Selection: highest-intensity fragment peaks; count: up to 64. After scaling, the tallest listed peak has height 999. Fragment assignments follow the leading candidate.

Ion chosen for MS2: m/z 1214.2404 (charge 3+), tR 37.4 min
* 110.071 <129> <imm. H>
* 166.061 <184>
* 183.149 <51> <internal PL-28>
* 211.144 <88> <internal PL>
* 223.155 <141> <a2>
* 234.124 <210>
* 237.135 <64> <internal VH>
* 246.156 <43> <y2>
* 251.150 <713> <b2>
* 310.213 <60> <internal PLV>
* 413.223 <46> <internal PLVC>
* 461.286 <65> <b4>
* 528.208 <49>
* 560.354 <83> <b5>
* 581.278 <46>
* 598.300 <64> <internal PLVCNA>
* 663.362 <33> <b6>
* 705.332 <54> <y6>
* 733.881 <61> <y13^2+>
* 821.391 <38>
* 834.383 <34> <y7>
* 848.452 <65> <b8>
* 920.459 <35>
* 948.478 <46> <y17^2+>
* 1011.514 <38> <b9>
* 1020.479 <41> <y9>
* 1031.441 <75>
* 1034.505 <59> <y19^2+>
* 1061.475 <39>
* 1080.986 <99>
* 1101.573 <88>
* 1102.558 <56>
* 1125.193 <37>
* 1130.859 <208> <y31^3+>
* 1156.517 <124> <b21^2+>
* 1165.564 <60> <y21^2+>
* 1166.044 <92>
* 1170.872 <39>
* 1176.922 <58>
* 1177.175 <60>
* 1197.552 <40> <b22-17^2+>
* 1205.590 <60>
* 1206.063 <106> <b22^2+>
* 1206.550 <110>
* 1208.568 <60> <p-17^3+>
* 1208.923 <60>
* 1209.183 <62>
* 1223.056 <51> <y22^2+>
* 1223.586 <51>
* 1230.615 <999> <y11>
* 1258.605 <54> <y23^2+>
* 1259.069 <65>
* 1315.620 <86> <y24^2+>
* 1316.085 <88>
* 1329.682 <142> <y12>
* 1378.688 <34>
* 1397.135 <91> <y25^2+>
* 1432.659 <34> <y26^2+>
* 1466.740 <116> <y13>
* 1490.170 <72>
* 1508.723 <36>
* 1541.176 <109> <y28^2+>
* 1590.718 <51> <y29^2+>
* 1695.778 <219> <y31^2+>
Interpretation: LHPLVCNAYNADFDGDQMAVHVPLSVEAQMEAR
Probability correct: 99%
Alternative assignments: -
PTMs: none | Chemical formula: C157H242N44O50S3 | Precursor mass error: +2.3 ppm | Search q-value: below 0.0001 | Source protein: DNA-directed RNA polymerase subunit beta' (rpoC, B2UQY1) | Residues: 453-485 | Species: Akkermansia muciniphila | Measured neutral mass: 3639.699 Da

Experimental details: Species: Akkermansia muciniphila ATCC BAA-835. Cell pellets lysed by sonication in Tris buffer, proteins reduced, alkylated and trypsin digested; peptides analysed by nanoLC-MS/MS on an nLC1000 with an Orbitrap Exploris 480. Experimental condition: strain: MucT (ATCC BAA-835); material: cells; medium: basal medium; treatment: vehicle control; time: 12 h. The protease used was trypsin. The instrument was Orbitrap Exploris 480, and the fragmentation method was HCD.